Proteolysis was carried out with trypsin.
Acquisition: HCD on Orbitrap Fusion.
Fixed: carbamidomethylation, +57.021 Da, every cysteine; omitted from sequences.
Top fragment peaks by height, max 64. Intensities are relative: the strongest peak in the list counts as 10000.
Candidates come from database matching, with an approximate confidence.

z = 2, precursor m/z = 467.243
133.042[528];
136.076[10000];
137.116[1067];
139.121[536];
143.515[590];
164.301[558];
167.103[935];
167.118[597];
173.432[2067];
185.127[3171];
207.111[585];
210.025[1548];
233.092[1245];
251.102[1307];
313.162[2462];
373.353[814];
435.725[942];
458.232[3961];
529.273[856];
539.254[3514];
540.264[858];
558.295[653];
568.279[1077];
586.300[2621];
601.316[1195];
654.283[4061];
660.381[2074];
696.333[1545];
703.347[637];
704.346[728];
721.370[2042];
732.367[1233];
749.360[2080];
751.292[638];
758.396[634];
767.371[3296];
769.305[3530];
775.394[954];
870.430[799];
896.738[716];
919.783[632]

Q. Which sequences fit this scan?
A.
  R(+10)AFGSGYR(+10) (0.99)

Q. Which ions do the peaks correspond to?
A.
185.127	y1
696.333	y6
767.371	y7
529.273	b5
586.300	b6
749.360	b7
167.118	y1-H2O
139.121	a1
721.370	a7
136.076	immonium Y